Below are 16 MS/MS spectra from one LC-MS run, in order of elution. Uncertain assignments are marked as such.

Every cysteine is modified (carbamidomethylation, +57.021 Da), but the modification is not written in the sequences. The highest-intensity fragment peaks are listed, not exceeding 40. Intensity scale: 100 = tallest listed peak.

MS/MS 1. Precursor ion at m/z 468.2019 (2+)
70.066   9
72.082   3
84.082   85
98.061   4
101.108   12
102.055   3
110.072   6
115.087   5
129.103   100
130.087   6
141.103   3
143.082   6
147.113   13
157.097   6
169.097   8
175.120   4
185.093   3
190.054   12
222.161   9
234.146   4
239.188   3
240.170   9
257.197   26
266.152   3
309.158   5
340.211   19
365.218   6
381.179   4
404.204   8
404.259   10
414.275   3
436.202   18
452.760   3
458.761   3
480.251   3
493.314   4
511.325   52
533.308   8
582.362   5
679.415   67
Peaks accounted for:
147.113	y1
234.146	y2
381.179	y3
480.251	y4
309.158	y5 2+
190.054	b1
129.103	y1-H2O
130.087	y1-NH3
436.202	precursor-CH4SO 2+
72.082	Imm-V
84.082	Imm-K-NH3
101.108	Imm-K
102.055	Imm-E
110.072	Imm-H
Sequence: [+42.0106]-M[+15.9949]EHVM[+15.9949]SK
Conf.: 90%

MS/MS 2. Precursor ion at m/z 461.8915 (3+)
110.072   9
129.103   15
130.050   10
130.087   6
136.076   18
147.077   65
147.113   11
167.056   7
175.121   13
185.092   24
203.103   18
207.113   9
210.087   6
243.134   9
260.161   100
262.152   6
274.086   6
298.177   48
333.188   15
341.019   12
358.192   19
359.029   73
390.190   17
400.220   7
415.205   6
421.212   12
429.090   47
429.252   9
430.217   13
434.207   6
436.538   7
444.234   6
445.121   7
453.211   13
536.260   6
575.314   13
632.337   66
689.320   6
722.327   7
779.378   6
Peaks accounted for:
175.121	y1
536.260	y9 2+
110.072	Imm-H
136.076	Imm-Y
Sequence: NPTHAGHAYLM[+15.9949]R
Conf.: 60%

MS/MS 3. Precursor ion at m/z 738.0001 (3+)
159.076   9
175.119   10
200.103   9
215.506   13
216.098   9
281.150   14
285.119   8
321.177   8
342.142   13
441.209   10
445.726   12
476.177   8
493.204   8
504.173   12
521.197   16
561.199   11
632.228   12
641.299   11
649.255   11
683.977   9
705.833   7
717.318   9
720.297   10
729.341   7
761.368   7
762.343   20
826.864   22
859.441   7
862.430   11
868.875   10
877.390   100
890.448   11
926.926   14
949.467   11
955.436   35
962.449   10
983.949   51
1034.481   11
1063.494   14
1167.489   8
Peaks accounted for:
175.119	y1
890.448	y8
445.726	y8 2+
641.299	y11 2+
762.343	y13 2+
826.864	y14 2+
877.390	y15 2+
926.926	y16 2+
955.436	y17 2+
983.949	y18 2+
1034.481	y19 2+
868.875	y15-NH3 2+
285.119	b4-H2O
342.142	b5-H2O
441.209	b6-H2O
159.076	internal-GT
216.098	internal-GTG
Sequence: SGTGGVTENQFEDSGNAETRR
Conf.: 99%

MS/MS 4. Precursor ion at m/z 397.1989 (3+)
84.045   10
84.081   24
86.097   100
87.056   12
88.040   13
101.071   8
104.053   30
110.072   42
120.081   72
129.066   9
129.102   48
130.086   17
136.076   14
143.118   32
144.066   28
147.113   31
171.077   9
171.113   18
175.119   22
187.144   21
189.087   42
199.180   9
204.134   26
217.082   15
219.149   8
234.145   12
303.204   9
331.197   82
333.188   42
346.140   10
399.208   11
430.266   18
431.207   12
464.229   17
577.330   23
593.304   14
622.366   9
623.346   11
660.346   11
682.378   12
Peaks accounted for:
175.119	y1
333.188	y3
464.229	y4
431.207	y7 2+
660.346	y6-CH4SO
399.208	y7-CH4SO 2+
87.056	a1
86.097	Imm-L/I
104.053	Imm-M
110.072	Imm-H
Sequence: NTLHM[+15.9949]LMGTR
Conf.: 75%
Runners-up: NTLHMLM[+15.9949]GTR (10%)
Same sequence; the site is what is uncertain.

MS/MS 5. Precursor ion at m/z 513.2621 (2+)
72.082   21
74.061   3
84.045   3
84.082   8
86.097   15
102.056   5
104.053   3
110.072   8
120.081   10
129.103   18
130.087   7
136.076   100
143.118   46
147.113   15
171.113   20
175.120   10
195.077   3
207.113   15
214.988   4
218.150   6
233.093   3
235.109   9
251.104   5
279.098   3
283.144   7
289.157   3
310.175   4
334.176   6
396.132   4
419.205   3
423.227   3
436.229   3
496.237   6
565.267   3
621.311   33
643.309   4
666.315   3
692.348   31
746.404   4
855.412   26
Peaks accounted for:
175.120	y1
436.229	y3
621.311	y5
692.348	y6
855.412	y7
171.113	b2
334.176	b3
419.205	y3-NH3
143.118	a2
207.113	internal-YA-CO
235.109	internal-YA
72.082	Imm-V
84.045	Imm-Q-NH3
120.081	Imm-F
136.076	Imm-Y
Sequence: AVYAGQNFR
Conf.: 98%

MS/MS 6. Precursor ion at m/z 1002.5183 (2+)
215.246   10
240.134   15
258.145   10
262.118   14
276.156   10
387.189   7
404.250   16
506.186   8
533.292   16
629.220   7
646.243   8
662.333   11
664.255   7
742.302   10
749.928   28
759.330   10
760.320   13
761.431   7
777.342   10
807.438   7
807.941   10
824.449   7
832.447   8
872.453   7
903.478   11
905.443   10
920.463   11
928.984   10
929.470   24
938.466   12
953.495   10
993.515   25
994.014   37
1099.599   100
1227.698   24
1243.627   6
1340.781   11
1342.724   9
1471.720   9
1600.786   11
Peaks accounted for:
276.156	y2
404.250	y3
533.292	y4
662.333	y5
832.447	y7
903.478	y8
1099.599	y10
1227.698	y11
1340.781	y12
749.928	y14 2+
807.438	y15 2+
928.984	y17 2+
262.118	b2
506.186	b4
664.255	b6
777.342	b7
905.443	b8
1243.627	b12
1600.786	b15
929.470	b17 2+
258.145	y2-H2O
646.243	b6-H2O
759.330	b7-H2O
760.320	b7-NH3
920.463	b17-H2O 2+
993.515	precursor-H2O 2+
994.014	precursor-NH3 2+
387.189	internal-EEK
807.941	y15 2+ isotope
Sequence: FNEDGTLKPVAAVEEKEK
Conf.: 99%

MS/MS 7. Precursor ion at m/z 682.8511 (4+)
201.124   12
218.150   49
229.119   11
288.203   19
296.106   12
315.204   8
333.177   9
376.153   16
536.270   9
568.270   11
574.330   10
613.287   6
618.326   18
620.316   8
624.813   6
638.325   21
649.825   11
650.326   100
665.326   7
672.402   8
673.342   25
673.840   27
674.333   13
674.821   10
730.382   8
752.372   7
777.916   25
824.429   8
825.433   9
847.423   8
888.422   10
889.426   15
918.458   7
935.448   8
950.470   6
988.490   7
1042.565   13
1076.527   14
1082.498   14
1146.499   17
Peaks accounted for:
218.150	y2
315.204	y3
672.402	y7
777.916	y16 2+
950.470	y19 2+
730.382	b6
201.124	y2-NH3
Sequence: QM[+15.9949]ILEVVETDPGEKGNTAQGATKPAK
Conf.: 60%

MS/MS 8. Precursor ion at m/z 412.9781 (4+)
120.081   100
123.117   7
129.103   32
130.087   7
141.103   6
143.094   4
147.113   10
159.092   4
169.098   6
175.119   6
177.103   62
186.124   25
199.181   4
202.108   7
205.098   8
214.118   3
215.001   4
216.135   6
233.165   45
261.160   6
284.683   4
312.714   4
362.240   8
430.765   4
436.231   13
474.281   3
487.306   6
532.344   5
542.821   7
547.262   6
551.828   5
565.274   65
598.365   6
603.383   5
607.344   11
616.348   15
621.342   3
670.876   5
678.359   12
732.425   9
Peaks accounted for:
147.113	y1
362.240	y3
532.344	y5
603.383	y6
732.425	y7
430.765	y8 2+
487.306	y9 2+
551.828	y10 2+
616.348	y11 2+
205.098	b2
129.103	y1-H2O
130.087	y1-NH3
542.821	y10-H2O 2+
607.344	y11-H2O 2+
177.103	a2
186.124	internal-NV-CO
214.118	internal-NV
216.135	internal-SK
120.081	Imm-F
Sequence: GFNVEELKEAGISKK
Conf.: 99%

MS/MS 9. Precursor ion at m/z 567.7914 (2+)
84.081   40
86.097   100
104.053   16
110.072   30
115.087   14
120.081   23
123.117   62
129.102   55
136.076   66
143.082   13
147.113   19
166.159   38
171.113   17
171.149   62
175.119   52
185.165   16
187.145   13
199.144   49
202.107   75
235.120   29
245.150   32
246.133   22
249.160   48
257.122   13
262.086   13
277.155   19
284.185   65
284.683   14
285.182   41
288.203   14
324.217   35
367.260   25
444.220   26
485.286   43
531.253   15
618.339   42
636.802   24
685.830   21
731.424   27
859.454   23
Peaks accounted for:
175.119	y1
288.203	y2
618.339	y5
731.424	y6
143.082	b2
257.122	b3
115.087	a2
86.097	Imm-L/I
104.053	Imm-M
Sequence: AANM[+15.9949]ICAVLR
Conf.: 99%

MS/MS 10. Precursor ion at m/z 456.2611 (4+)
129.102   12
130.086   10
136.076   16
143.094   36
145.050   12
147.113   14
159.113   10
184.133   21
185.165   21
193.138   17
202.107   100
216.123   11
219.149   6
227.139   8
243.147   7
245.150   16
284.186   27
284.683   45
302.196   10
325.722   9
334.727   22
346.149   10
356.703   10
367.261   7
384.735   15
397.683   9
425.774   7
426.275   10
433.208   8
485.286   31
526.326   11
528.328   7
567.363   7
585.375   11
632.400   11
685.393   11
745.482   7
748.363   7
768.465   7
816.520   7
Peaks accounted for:
147.113	y1
632.400	y6
745.482	y7
816.520	y8
129.102	y1-H2O
130.086	y1-NH3
185.165	a2
136.076	Imm-Y
Sequence: LVAYHEVGHALTGTLLK
Conf.: 90%

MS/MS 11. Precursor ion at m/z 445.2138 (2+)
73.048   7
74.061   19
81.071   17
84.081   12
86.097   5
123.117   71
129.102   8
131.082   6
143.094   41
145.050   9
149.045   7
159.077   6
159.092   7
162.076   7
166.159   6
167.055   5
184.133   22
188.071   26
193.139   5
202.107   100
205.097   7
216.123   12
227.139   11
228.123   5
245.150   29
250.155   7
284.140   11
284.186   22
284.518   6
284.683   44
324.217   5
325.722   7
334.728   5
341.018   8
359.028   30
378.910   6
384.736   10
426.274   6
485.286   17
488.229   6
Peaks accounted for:
205.097	y1
488.229	y3
159.077	b2
74.061	a1
131.082	a2
84.081	Imm-K-NH3
159.092	Imm-W
Sequence: TGDKPWW
Conf.: 90%

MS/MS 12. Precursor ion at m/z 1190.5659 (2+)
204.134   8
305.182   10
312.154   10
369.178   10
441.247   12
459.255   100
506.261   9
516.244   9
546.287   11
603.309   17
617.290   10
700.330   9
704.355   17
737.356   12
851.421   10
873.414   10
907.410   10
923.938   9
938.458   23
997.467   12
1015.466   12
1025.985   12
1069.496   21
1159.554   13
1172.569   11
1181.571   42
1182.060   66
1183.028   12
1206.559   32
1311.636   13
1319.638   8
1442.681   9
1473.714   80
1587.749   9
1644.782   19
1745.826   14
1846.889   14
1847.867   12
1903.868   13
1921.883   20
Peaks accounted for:
204.134	y2
305.182	y3
459.255	y5
546.287	y6
603.309	y7
704.355	y8
851.421	y9
938.458	y10
1069.496	y11
1206.559	y12
1319.638	y13
1473.714	y15
737.356	y15 2+
1587.749	y16
1644.782	y17
1745.826	y18
873.414	y18 2+
1846.889	y19
923.938	y19 2+
997.467	y20 2+
1025.985	y21 2+
907.410	b9
1311.636	b13
1442.681	b14
1921.883	b19
441.247	y5-H2O
312.154	b3-H2O
369.178	b4-H2O
516.244	b5-H2O
617.290	b6-H2O
1903.868	b19-H2O
1181.571	precursor-H2O 2+
1182.060	precursor-NH3 2+
Sequence: ESLGFTTGNPGLHMSFTGSPGTGK
Conf.: 99%

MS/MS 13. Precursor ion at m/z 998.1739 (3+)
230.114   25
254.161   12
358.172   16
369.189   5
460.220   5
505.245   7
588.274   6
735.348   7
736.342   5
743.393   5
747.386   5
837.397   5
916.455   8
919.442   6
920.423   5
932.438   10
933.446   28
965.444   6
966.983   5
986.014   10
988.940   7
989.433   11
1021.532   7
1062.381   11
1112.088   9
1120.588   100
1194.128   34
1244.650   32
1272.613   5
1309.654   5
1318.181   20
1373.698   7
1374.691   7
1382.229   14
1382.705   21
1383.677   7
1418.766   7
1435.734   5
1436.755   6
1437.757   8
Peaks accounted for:
986.014	y18 2+
1021.532	y19 2+
1120.588	y21 2+
1194.128	y22 2+
1244.650	y23 2+
1318.181	y24 2+
1382.229	y25 2+
230.114	b2
358.172	b3
505.245	b4
1112.088	y21-NH3 2+
1309.654	y24-NH3 2+
1373.698	y25-NH3 2+
588.274	b5-H2O
735.348	b6-H2O
736.342	b6-NH3
933.446	b8-H2O
254.161	internal-RP
Sequence: TQQFTFPTAGASHYERPLNFVGTAPVR
Conf.: 90%

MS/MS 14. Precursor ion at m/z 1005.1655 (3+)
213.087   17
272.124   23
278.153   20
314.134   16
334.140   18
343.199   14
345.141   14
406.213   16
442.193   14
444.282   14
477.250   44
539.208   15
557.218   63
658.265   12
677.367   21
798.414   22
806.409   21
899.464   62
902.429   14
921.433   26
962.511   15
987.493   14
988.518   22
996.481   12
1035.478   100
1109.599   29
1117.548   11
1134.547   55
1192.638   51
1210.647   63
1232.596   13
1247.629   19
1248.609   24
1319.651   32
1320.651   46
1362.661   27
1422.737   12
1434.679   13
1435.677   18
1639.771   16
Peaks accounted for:
278.153	y2
406.213	y3
477.250	y4
677.367	y6
806.409	y7
921.433	y8
1035.478	y9
1134.547	y10
1247.629	y11
1362.661	y12
902.429	y16 2+
334.140	b3
798.414	b7
899.464	b8
1109.599	b10
1210.647	b11
1422.737	b13
1192.638	b11-H2O
213.087	internal-PD
314.134	internal-TPD
345.141	internal-DTQ
442.193	internal-PDTQ
557.218	internal-PDTQD
Sequence: ADFITLHTPLTPDTQDLVNDESIAQMK
Conf.: 99%

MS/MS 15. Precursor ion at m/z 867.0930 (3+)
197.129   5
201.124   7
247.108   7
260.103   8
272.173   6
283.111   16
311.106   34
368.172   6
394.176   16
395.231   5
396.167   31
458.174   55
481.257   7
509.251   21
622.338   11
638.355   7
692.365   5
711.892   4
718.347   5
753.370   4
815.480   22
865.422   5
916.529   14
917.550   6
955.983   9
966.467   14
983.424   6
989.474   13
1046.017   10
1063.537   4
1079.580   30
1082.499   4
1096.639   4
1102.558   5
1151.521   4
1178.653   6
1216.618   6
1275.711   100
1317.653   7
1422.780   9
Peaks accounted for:
395.231	y3
718.347	y6
865.422	y7
966.467	y8
1216.618	y10
1317.653	y11
989.474	y17 2+
1046.017	y18 2+
1102.558	y19 2+
396.167	b3
509.251	b4
622.338	b5
753.370	b6
983.424	b8
1082.499	b9
1151.521	b10-H2O
368.172	a3
481.257	a4
Sequence: [-17.0265]-QFHLIMDDVSITHLTFGHEFTK
Conf.: 99%
Probable co-eluting peptide: M[+15.9949]YFPVYTPLAYVPR (2+), giving y2 272.173, b2 311.106, b3 458.174, y7 815.480, y8 916.529, y10 1178.653, y11 1275.711, y12 1422.780

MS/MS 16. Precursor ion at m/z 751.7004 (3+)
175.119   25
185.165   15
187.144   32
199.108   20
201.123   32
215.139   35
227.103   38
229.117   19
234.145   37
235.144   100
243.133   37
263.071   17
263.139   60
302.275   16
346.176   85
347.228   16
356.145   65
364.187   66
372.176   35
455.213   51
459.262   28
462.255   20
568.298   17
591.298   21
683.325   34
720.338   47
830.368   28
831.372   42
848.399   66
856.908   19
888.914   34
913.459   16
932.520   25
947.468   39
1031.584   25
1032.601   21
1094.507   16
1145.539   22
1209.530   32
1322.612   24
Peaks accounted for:
234.145	y2
347.228	y3
462.255	y4
591.298	y5
720.338	y6
848.399	y7
947.468	y8
1094.507	y9
1209.530	y10
1322.612	y11
888.914	y15 2+
263.139	b2
364.187	b3
831.372	y7-NH3
1145.539	y10-CH4SO
346.176	b3-H2O
459.262	b4-H2O
913.459	b8-H2O
235.144	a2
187.144	internal-TI-CO
199.108	internal-PE-CO
201.123	internal-VT
215.139	internal-TI
227.103	internal-PE
229.117	internal-EV
263.071	internal-DM[+15.9949]
356.145	internal-PEE
455.213	internal-PEEV
568.298	internal-PEEVL
683.325	internal-PEEVLD
Sequence: YVTIPEEVLDM[+15.9949]VQEEDLSK
Conf.: 99%

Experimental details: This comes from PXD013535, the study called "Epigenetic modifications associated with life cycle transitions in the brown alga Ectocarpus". Source organism: Ectocarpus siliculosus. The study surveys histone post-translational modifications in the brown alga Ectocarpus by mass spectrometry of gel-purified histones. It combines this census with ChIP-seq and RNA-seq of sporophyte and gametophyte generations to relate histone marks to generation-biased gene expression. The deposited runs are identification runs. Conditions of this sample: strain: Ec32; material: histones from isolated nuclei; extract: acid-extracted histones, SDS-PAGE gel band, protease digest. Peptides were generated by digestion with trypsin. Spectra were recorded on Q Exactive HF-X using HCD fragmentation.